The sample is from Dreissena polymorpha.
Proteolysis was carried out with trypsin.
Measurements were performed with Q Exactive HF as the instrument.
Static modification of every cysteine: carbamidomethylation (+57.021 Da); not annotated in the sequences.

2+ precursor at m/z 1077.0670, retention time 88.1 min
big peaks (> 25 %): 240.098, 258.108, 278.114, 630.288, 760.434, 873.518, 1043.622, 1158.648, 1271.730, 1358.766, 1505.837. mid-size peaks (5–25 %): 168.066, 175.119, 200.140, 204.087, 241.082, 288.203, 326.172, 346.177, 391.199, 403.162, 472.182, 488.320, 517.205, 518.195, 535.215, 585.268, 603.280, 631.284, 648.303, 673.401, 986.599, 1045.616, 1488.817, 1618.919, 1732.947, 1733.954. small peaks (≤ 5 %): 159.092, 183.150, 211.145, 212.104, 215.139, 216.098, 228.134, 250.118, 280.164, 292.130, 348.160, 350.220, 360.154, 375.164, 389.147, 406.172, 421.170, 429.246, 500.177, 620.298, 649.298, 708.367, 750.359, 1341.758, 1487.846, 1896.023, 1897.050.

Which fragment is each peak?
y1: 175.119
int NI-CO: 200.140
int NI: 228.134
b2-H2O: 240.098
b2-NH3: 241.082
int YN-CO: 250.118
b2: 258.108
int YN: 278.114
y2: 288.203
int QY: 292.130
int YNI: 391.199
b3-H2O: 403.162
int QYN: 406.172
b3: 421.170
y4: 488.320
b4-H2O: 517.205
b4: 535.215
b5-H2O: 630.288
b5: 648.303
y6: 673.401
y7: 760.434
y8: 873.518
y9: 986.599
y10: 1043.622
y11: 1158.648
y12: 1271.730
y13: 1358.766
y14-NH3: 1488.817
y14: 1505.837
y15: 1618.919
y16: 1732.947
y16 isotope: 1733.954
y17: 1896.023

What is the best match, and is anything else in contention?
EQYNIFSIDGILSGQTVIR (confidence 0.99)

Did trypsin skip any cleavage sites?
Zero.

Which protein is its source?
Fibrinogen C-terminal domain-containing protein (DPMN_051349, A0A9D4CHP6), residues 191 to 209.